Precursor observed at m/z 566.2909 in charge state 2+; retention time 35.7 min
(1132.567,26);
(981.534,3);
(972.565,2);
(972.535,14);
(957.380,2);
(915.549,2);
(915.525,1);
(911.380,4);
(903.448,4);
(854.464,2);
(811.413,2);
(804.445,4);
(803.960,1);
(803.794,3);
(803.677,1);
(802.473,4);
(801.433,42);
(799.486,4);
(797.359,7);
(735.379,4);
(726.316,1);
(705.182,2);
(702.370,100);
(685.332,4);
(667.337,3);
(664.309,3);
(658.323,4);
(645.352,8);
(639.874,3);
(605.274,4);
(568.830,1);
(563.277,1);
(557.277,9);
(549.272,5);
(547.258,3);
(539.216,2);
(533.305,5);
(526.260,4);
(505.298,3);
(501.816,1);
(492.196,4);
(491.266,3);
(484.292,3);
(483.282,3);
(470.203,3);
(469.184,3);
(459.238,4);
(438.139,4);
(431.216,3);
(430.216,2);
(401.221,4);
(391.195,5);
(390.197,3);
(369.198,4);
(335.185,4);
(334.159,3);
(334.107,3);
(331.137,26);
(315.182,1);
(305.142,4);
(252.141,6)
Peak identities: 369.198 y3; 645.352 y5; 702.370 y6; 801.433 y7; 401.221 y7²⁺; 331.137 b3; 430.216 b4; 685.332 y6-NH3; 557.277 parent-H2O²⁺; 391.195 GYIG internal
Peptide: C(cam)GIVGYIGHR
Reliability: highly likely
Not ruled out: nothing close
Calculated mass: 1130.5655 Da | Precursor mass error: +1.5 ppm | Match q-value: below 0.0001 | Species: Flavobacterium johnsoniae

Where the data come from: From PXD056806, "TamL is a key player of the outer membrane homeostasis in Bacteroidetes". This one is from Flavobacterium johnsoniae. The study asks what the TamA-like lipoprotein TamL does in the Bacteroidota Flavobacterium johnsoniae, using an IPTG-controlled TamL depletion strain. Cells were grown with IPTG (TamL expressed) or without it (TamL depleted), and outer membrane fractions and outer membrane vesicles were compared by label-free proteomics, with lipidomics and pull-downs as further analyses. Conditions of this sample: medium: CYE medium. Peptides were generated by digestion with trypsin. The experiment used timsTOF Pro as its mass spectrometer.